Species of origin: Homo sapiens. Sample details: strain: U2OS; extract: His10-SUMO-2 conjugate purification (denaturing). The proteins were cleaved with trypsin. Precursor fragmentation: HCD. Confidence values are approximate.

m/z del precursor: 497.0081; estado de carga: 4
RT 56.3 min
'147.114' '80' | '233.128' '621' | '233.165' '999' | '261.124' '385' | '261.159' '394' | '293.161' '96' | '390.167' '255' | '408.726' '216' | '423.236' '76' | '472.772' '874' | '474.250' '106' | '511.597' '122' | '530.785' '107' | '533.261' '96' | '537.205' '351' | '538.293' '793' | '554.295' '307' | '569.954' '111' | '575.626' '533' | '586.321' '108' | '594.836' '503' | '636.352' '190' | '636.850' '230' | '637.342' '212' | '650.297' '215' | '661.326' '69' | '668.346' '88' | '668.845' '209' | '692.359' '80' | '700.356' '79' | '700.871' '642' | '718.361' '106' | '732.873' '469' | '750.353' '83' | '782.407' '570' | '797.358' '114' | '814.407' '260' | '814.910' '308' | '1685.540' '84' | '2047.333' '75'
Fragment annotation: 147.114 -> y1; 423.236 -> y7++; 472.772 -> y8++; 538.293 -> y9++; 594.836 -> y10++; 668.346 -> y11++; 732.873 -> y12++; 814.407 -> y13++; 261.159 -> b2; 797.358 -> b6; 575.626 -> b14+++; 586.321 -> y10-NH3++; 636.352 -> y11-CH4SO++; 700.871 -> y12-CH4SO++; 782.407 -> y13-CH4SO++; 233.165 -> a2; 233.128 -> internal PY-CO; 261.124 -> internal PY; 390.167 -> internal PYE; 636.850 -> y11-CH4SO++ isotope; 814.910 -> y13++ isotope
Match: IFPYEM(+15.99)LMVTNRGRNK, 99%
Modifications: oxidation on M6
Precursor error: +0.5 ppm
Explained intensity: 76%
Backbone bonds with an ion: 10 of 15
Protein match: Actin-binding LIM protein 1 (ABLIM1, O14639)
Observed mass: 1984.003 Da
Order not fixed by the main ion series: I1-F2, T10-R14